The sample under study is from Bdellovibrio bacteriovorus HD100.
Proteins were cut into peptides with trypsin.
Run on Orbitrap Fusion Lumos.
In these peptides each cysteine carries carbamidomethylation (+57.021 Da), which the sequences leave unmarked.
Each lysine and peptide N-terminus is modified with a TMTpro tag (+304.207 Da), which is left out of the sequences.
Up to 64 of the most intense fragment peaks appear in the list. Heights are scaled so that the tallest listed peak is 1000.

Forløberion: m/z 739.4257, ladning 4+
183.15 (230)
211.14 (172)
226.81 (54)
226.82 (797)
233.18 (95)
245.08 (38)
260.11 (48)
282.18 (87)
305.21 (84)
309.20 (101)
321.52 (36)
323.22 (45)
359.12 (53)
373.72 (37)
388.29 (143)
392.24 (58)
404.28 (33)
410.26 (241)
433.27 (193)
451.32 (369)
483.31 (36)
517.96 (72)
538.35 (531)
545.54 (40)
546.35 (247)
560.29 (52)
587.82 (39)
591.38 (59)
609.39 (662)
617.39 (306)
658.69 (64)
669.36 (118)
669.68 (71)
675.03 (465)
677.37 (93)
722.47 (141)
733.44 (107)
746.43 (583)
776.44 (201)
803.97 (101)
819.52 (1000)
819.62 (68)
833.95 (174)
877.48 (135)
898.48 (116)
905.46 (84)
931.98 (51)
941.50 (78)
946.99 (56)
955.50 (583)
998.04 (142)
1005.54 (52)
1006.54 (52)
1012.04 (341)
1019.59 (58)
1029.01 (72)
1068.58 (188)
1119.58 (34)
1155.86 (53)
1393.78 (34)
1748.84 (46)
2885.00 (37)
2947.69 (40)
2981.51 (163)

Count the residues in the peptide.
It has 18 residues.

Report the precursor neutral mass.
The m/z less the proton mass (1.00728), all multiplied by 4, is 2953.674 Da.

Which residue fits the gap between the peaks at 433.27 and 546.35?
The distance between the peaks is 113.08, which fits the residue mass of leucine or isoleucine (L/I), 113.08.

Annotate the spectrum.
y1 = 451.32, y2 = 538.35, y3 = 609.39, y4 = 722.47, y5 = 819.52, y5(2+) = 410.26, b1 = 433.27, b2 = 546.35, b3 = 617.39, b4 = 746.43, b5 = 877.48, b6 = 1005.54, b7 = 1119.58, b8(2+) = 776.44, b9(2+) = 833.95, b10(2+) = 898.48, b11(2+) = 955.50, b12(2+) = 1012.04, b13(2+) = 1068.58, y3-18 = 591.38, b11-17(2+) = 946.99, int. LP-28 = 183.15, int. LP = 211.14, int. DE = 245.08, int. MQ = 260.11, int. PLA = 282.18, int. DEN = 359.12, intact tag = 305.21, b6 isotope = 1006.54

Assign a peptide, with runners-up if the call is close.
QLAEMQNKDENLLPLASK
Estimated confidence: 0.99
Competing matches: none

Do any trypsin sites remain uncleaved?
The enzyme failed to cut after K8, giving a count of 1.

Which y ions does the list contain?
y1, y2, y3, y4 and y5.

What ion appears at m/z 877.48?
m/z 877.48 is identified as b5, representing the first 5 residues (QLAEM), charge 1+.